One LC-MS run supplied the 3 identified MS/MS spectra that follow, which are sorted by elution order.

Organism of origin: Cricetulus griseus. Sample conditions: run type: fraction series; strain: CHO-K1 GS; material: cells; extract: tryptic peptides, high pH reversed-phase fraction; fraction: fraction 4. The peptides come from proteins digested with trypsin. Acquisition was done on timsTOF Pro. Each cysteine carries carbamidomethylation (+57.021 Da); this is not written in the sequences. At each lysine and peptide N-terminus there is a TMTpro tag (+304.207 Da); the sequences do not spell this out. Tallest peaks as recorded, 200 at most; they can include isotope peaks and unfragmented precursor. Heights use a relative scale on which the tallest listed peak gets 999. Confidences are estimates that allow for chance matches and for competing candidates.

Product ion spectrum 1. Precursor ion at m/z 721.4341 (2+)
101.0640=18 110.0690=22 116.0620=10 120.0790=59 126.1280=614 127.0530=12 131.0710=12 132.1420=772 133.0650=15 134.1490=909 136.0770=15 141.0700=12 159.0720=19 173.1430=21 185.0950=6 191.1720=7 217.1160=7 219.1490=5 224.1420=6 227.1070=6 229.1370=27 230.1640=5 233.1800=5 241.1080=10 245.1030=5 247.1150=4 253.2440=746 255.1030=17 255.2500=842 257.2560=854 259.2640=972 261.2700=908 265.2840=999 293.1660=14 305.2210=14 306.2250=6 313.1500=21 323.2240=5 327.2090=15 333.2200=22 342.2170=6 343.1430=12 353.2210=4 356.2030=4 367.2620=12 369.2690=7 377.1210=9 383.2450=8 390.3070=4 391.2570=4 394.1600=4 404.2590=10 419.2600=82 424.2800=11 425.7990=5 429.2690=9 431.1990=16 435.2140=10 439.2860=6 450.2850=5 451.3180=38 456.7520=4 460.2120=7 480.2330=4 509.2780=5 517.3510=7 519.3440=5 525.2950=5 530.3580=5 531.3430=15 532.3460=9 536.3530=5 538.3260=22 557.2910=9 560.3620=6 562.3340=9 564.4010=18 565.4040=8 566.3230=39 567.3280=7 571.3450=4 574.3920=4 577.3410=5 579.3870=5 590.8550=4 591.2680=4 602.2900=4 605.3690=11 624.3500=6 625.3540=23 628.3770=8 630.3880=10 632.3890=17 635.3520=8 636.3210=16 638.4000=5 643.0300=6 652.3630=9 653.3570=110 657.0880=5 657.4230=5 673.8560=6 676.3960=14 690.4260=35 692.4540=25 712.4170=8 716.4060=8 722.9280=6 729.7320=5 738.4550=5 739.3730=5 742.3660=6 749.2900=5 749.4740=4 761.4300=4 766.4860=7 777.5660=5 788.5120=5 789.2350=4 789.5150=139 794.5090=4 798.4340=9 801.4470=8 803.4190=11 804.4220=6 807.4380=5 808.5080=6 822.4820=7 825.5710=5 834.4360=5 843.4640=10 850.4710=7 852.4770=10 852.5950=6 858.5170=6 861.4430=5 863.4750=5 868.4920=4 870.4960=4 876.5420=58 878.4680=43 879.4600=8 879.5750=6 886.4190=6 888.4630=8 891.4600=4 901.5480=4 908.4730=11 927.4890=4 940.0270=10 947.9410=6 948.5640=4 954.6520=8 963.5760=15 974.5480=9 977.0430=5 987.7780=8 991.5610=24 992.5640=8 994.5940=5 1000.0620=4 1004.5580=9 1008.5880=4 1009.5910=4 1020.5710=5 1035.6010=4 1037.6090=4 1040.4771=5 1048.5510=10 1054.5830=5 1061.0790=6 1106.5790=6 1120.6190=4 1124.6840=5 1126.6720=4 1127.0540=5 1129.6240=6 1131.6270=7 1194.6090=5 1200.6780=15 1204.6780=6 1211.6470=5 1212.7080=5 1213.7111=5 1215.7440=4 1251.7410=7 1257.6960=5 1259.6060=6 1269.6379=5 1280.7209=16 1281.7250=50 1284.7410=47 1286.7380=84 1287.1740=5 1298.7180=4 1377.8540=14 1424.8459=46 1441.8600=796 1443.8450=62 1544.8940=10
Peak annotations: imm F at 120.0790 | reporter at 126.1280 | reporter at 132.1420 | reporter at 134.1490 | a1 at 391.2570 | b1 at 419.2600 | y1 at 451.3180 | a2 at 538.3260 | y2 at 564.4010 | y2 isotope at 565.4040 | b2 at 566.3230 | b2 isotope at 567.3280 | a3 at 625.3540 | b3-18 at 635.3520 | b3-17 at 636.3210 | b3 at 653.3570 | y3 at 692.4540 | y4 at 789.5150 | a5 at 850.4710 | b5-17 at 861.4430 | y5 at 876.5420 | b5 at 878.4680 | b6 at 991.5610 | b6 isotope at 992.5640 | precursor at 1441.8600
Hits:
* NFSPQIK (confidence 90%)
Calculated monoisotopic mass: 1440.8586 Da
Intensity explained: 36%
Precursor neutral mass: 1440.854 Da

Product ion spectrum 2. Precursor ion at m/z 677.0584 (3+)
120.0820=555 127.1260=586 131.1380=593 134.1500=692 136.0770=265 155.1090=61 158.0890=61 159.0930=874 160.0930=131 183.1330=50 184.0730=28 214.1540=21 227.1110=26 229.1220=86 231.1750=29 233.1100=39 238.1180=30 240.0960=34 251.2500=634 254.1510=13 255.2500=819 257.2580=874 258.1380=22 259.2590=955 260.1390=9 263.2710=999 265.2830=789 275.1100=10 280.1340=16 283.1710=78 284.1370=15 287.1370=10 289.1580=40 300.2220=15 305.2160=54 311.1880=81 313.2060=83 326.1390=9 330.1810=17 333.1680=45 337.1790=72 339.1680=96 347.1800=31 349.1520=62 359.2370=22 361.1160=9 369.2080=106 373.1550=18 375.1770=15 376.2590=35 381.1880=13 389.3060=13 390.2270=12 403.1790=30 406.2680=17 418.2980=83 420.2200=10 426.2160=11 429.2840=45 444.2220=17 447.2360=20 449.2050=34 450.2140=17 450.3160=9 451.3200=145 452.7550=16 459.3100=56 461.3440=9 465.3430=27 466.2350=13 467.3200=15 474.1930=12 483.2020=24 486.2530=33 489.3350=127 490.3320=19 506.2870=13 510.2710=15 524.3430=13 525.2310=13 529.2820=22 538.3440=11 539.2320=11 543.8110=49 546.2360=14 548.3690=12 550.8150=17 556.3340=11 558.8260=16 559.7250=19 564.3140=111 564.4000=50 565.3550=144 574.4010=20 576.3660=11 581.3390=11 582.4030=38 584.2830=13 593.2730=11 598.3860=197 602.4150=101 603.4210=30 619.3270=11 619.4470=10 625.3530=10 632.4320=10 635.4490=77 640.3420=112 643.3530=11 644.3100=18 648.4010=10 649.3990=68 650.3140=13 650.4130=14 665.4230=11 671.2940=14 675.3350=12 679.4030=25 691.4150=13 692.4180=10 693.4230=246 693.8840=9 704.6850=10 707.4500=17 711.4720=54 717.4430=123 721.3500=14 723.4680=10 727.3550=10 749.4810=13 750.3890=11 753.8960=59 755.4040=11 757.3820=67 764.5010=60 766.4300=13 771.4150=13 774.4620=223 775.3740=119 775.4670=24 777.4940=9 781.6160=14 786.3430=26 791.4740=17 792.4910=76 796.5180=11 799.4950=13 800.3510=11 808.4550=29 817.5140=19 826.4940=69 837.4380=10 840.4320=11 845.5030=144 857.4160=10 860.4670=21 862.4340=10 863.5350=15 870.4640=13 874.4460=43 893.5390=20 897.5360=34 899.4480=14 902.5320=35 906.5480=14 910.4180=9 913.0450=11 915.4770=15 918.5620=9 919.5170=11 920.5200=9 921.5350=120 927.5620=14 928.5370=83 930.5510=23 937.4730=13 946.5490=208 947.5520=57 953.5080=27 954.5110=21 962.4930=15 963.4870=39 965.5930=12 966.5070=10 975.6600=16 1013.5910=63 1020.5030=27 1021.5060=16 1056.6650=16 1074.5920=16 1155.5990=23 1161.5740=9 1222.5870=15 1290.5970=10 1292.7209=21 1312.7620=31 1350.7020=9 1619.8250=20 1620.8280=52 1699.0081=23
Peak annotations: imm F at 120.0820 | reporter at 127.1260 | reporter at 131.1380 | reporter at 134.1500 | imm W at 159.0930 | cleaved tag at 305.2160 | b1 at 418.2980 | y1 at 451.3200 | a2 at 461.3440 | int. TWAD at 474.1930 | b2 at 489.3350 | y2 at 598.3860 | b3 at 602.4150 | b3 isotope at 603.4210 | y3 at 711.4720 | b4 at 717.4430 | b5 at 774.4620 | b5 isotope at 775.4670 | y4 at 826.4940 | b6 at 845.5030 | y5 at 897.5360 | b7-18 at 928.5370 | b7 at 946.5490 | b7 isotope at 947.5520
Hits:
* LALDGATWADIFK (confidence 99%)
Calculated monoisotopic mass: 2028.1541 Da
Intensity explained: 33%
Precursor neutral mass: 2028.153 Da

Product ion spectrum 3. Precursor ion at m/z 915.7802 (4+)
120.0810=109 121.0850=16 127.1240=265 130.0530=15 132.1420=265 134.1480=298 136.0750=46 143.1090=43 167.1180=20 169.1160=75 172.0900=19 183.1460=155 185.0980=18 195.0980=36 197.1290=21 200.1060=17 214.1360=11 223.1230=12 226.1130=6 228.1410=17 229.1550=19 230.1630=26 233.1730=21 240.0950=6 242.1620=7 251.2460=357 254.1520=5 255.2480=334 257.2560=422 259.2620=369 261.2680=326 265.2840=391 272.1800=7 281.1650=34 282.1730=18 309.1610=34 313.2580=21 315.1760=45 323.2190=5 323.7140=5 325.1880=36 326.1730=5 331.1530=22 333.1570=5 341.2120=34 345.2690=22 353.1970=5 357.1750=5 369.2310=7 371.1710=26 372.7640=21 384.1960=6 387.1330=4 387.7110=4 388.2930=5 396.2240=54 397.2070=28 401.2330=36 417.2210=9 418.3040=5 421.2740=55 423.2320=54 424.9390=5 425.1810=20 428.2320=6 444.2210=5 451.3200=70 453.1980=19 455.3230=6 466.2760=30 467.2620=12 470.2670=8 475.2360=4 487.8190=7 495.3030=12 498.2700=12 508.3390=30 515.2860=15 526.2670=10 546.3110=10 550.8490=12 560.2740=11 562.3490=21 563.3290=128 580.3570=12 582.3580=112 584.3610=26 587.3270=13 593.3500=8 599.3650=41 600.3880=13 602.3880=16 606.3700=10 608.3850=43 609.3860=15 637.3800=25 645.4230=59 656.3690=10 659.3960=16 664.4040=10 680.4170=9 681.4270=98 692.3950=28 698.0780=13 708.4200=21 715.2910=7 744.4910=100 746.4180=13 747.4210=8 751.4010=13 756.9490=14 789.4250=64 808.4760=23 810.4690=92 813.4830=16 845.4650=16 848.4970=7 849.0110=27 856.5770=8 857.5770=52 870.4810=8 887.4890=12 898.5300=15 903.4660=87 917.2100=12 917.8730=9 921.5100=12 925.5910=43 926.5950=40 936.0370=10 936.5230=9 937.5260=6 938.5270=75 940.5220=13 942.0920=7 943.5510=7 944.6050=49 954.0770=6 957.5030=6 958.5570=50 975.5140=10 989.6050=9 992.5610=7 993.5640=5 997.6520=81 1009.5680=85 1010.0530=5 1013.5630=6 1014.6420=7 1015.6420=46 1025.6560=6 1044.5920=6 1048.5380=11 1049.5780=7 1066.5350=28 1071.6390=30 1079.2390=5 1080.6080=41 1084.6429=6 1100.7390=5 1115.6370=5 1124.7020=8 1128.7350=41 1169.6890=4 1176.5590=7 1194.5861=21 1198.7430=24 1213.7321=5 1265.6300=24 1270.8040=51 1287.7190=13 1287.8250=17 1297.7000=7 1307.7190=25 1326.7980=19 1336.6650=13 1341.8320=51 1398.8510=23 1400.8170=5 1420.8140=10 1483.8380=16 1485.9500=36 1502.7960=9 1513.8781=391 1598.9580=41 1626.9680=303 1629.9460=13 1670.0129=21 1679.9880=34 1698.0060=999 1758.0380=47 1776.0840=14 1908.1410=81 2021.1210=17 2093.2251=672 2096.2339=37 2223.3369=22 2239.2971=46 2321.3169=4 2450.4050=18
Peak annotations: imm F at 120.0810 | imm F isotope at 121.0850 | reporter at 127.1240 | reporter at 132.1420 | reporter at 134.1480 | imm Y at 136.0750 | int. PIN at 325.1880 | int. NAF at 333.1570 | y3^2+ at 341.2120 | int. QEV at 357.1750 | int. APIN at 396.2240 | int. DLAP at 397.2070 | y1 at 451.3200 | b4^2+ at 550.8490 | y2 at 582.3580 | b5^2+ at 600.3880 | y3-17 at 664.4040 | y3 at 681.4270 | y4 at 810.4690 | y5-17 at 921.5100 | y5 at 938.5270 | y6 at 1009.5680 | y7 at 1080.6080 | b6 at 1270.8040 | y10 at 1307.7190 | b7 at 1341.8320 | b8 at 1398.8510 | y11 at 1420.8140 | b9 at 1513.8781 | b10 at 1626.9680 | a11 at 1670.0129 | b11-18 at 1679.9880 | b11 at 1698.0060 | b13 at 1908.1410 | b15 at 2093.2251 | b19-17 at 2450.4050
Hits:
* KLSYVAAGDLAPINAFIGGLAAQEVMK (confidence 99%)
Calculated monoisotopic mass: 3659.0942 Da
Intensity explained: 45%
Precursor neutral mass: 3659.092 Da